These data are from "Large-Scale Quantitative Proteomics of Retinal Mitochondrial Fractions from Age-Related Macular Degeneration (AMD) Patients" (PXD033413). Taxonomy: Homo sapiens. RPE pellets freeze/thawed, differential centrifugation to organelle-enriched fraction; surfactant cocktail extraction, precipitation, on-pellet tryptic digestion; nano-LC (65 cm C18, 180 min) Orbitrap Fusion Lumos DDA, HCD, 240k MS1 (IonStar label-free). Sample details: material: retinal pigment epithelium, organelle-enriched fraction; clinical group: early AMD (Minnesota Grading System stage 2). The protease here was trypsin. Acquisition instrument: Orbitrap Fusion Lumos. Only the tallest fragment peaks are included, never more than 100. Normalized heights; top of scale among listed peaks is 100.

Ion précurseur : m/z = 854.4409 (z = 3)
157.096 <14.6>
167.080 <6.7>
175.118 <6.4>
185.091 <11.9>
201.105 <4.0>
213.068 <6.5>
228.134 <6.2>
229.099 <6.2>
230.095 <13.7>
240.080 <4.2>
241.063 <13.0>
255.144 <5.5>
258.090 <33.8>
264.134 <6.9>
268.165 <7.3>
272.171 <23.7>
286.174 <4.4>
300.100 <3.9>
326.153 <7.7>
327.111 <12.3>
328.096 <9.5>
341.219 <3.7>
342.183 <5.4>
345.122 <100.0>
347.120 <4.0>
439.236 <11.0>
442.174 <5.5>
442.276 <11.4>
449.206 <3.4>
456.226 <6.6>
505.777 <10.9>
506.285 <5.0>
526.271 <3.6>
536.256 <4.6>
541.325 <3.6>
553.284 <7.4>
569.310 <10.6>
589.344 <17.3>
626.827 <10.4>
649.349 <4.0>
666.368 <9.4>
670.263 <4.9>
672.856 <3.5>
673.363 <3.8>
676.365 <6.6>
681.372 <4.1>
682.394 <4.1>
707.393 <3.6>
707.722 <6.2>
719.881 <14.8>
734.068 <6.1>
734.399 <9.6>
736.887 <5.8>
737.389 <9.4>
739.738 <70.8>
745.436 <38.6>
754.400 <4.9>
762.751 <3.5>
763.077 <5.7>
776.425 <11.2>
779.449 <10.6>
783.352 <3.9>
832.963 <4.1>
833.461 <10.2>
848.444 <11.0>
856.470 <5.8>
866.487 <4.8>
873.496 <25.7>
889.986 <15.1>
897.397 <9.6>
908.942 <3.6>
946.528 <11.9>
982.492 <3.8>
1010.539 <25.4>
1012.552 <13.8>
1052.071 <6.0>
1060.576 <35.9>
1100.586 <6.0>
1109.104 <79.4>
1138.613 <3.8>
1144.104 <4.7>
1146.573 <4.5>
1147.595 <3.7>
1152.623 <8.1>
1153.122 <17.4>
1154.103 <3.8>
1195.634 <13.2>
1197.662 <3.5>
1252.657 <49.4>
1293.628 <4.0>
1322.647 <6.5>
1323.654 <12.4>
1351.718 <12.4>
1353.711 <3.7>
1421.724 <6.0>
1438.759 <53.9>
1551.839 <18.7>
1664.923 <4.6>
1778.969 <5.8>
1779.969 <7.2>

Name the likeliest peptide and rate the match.
1. C[+57.0215]PSPPMINLISVGGQHQGVFGLPR 0.99

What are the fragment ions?
345.122 b3, 1109.104 y21^2, 739.738 y21^3, 1438.759 y14, 1252.657 y12, 745.436 y7, 1060.576 y20^2, 258.090 b2, 873.496 y8, 1010.539 y9, 272.171 y2, 1551.839 y15, 1153.122 y22^2 isotope, 589.344 y5, 889.986 y17^2, 719.881 y14^2, 157.096 int(VG), 230.095 a2, 1195.634 y11, 1351.718 y13, 327.111 b3-H2O, 946.528 y18^2, 185.091 int(PS), 442.276 y4, 776.425 y15^2, 439.236 int(PPMI), 848.444 p-H2O^3, 505.777 y9^2, 569.310 int(PMINL), 626.827 y12^2, 897.397 b8, 666.368 int(PPMINL), 1152.623 y22^2, 326.153 int(PPM), 553.284 int(PPMIN), 268.165 int(GLP), 1779.969 y17 isotope, 167.080 int(PS-H2O), 456.226 int(PMIN), 676.365 y13^2, 175.118 y1, 228.134 int(IN), 229.099 int(PM), 1100.586 y21-NH3^2, 1052.071 y20-NH3^2, 1421.724 y14-NH3, 1778.969 y17, 856.470 y8-NH3, 255.144 y2-NH3, 442.174 b4, 342.183 int(PMI), 670.263 b6, 1144.104 y22-NH3^2, 1664.923 y16, 240.080 b2-H2O, 682.394 int(PMINLI), 832.963 y16^2, 201.105 int(PM-CO), 783.352 b7, 1138.613 y10, 341.219 int(INL), 908.942 b17^2